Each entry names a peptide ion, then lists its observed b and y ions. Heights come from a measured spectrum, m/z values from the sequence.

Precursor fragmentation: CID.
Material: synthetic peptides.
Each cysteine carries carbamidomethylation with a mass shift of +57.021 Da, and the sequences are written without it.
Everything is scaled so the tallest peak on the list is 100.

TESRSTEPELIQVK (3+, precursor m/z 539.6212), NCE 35
231.098	7	b2
300.708	1	y5(2+)
331.659	1	b6(2+)
374.240	4	y3
396.180	14	b7(2+)
413.755	100	y7(2+)
444.707	5	b8(2+)
474.231	2	b4
487.324	13	y4
509.228	7	b9(2+)
528.800	2	y9(2+)
561.263	6	b5
565.770	13	b10(2+)
600.408	13	y5
622.312	3	b11(2+)
650.367	2	y11(2+)
662.310	3	b6
686.341	3	b12(2+)
693.883	38	y12(2+)
729.451	6	y6
735.875	6	b13(2+)
758.404	3	y13(2+)
791.353	49	b7
826.503	27	y7
1017.448	1	b9

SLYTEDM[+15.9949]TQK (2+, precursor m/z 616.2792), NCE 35
201.123	7	b2
275.171	1	y2
319.644	8	y5(2+)
364.187	11	b3
376.219	6	y3
465.234	7	b4
516.221	100	y8(2+)
523.254	5	y4
572.763	2	y9(2+)
594.277	6	b5
638.281	21	y5
709.304	2	b6
767.324	25	y6
856.339	3	b7
868.372	48	y7
957.387	1	b8
1031.435	34	y8
1085.446	6	b9

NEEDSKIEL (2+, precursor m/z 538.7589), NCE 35
244.093	24	b2
261.145	8	y2
295.181	3	y5(2+)
373.135	18	b3
374.229	7	y3
408.690	24	b7(2+)
417.216	8	y7(2+)
473.212	100	b8(2+)
481.737	46	y8(2+)
488.162	7	b4
502.324	13	y4
575.194	4	b5
589.356	10	y5
703.289	11	b6
704.383	25	y6
816.373	38	b7
833.425	48	y7
945.416	25	b8

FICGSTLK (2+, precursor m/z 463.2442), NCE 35
261.160	22	b2
333.168	5	y6(2+)
389.710	2	y7(2+)
421.190	11	b3
505.298	15	y5
665.329	100	y6
666.292	18	b6
778.413	2	y7
779.376	1	b7

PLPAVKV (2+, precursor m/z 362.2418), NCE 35
211.144	38	b2
257.173	9	y5(2+)
303.702	2	b6(2+)
478.302	3	b5
513.340	100	y5
606.397	2	b6

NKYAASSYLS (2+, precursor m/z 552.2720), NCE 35
219.134	6	y2
243.145	7	b2
382.197	3	y3
406.208	3	b3
443.209	17	b8(2+)
469.229	8	y4
477.246	20	b4
495.251	4	y9(2+)
499.751	100	b9(2+)
627.298	12	y6
635.315	13	b6
698.336	3	y7
722.347	6	b7
861.399	15	y8
885.410	39	b8
989.494	4	y9
998.494	8	b9

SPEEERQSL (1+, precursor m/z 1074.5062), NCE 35
314.135	3	b3
443.177	6	b4
503.294	47	y4
572.220	11	b5
632.336	100	y5
728.321	59	b6
761.379	80	y6
856.380	19	b7
890.421	58	y7
943.412	20	b8
987.474	10	y8

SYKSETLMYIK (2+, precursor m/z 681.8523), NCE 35
251.103	2	b2
260.197	4	y2
379.198	3	b3
423.260	9	y3
466.230	6	b4
552.258	4	b9(2+)
554.301	9	y4
556.805	82	y9(2+)
595.272	7	b5
608.800	6	b10(2+)
638.336	8	y10(2+)
667.385	9	y5
696.320	2	b6
768.432	15	y6
809.404	4	b7
897.475	22	y7
940.444	9	b8
984.507	100	y8
1103.508	13	b9
1112.602	16	y9
1216.592	15	b10

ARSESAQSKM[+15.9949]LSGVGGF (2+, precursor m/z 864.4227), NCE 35
444.220	22	b4
523.251	22	y6
531.252	22	b5
602.289	44	b6
636.335	22	y7
675.328	22	b13(2+)
707.338	11	y14(2+)
724.862	67	b14(2+)
730.348	100	b7
750.854	22	y15(2+)
753.372	11	b15(2+)
781.883	56	b16(2+)
783.371	33	y8
817.380	56	b8
945.475	89	b9
998.498	22	y10
1092.510	22	b10
1205.594	33	b11
1284.625	11	y13
1292.626	11	b12

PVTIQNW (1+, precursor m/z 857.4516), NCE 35
298.176	19	b3
319.140	10	y2
411.260	21	b4
447.199	48	y3
539.319	100	b5
560.283	17	y4
653.362	98	b6
661.330	37	y5
760.399	6	y6

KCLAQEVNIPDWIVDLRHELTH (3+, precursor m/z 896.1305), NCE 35
257.124	3	y2
289.133	3	b2
365.681	1	b6(2+)
370.208	7	y3
402.217	3	b3
453.251	25	y7(2+)
472.237	2	b8(2+)
473.254	9	b4
499.251	5	y4
510.765	5	y8(2+)
528.779	4	b9(2+)
560.299	4	y9(2+)
577.305	1	b10(2+)
601.313	6	b5
616.841	3	y10(2+)
634.819	2	b11(2+)
636.310	12	y5
709.881	64	y11(2+)
727.858	8	b12(2+)
730.355	13	b6
767.394	4	y12(2+)
784.401	7	b13(2+)
792.411	14	y6
815.920	87	y13(2+)
829.424	20	b7
833.935	4	b14(2+)
872.462	20	y14(2+)
905.495	29	y7
929.484	46	y15(2+)
943.467	14	b8
947.990	3	b16(2+)
979.018	68	y16(2+)
1020.522	26	y8
1026.041	13	b17(2+)
1043.539	50	y17(2+)
1056.551	52	b9
1094.570	19	b18(2+)
1107.569	27	y18(2+)
1119.591	31	y9
1143.087	62	y19(2+)
1153.603	2	b10
1159.092	41	b19(2+)
1199.629	48	y20(2+)
1215.634	67	b20(2+)
1232.675	11	y10
1266.157	100	b21(2+)
1268.630	32	b11
1279.645	58	y21(2+)
1418.754	9	y11
1454.710	3	b12
1533.781	2	y12
1567.794	3	b13
1630.834	20	y13
1666.862	2	b14
1781.889	8	b15

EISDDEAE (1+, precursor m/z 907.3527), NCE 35
330.166	1	b3
445.193	6	b4
463.167	2	y4
560.220	12	b5
578.194	4	y5
665.226	35	y6
689.262	44	b6
760.300	100	b7

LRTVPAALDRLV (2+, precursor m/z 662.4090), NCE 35
231.170	2	y2
270.192	11	b2
319.703	2	b6(2+)
343.713	3	y6(2+)
355.221	3	b7(2+)
371.240	7	b3
387.271	62	y3
411.763	2	b8(2+)
427.758	4	y8(2+)
469.277	2	b9(2+)
470.309	14	b4
502.298	4	y4
527.816	1	y10(2+)
547.327	97	b10(2+)
567.361	2	b5
603.870	23	b11(2+)
605.867	6	y11(2+)
615.382	5	y5
638.398	9	b6
686.420	6	y6
709.436	21	b7
757.457	6	y7
822.520	18	b8
854.509	100	y8
937.547	97	b9
953.578	18	y9
1054.625	46	y10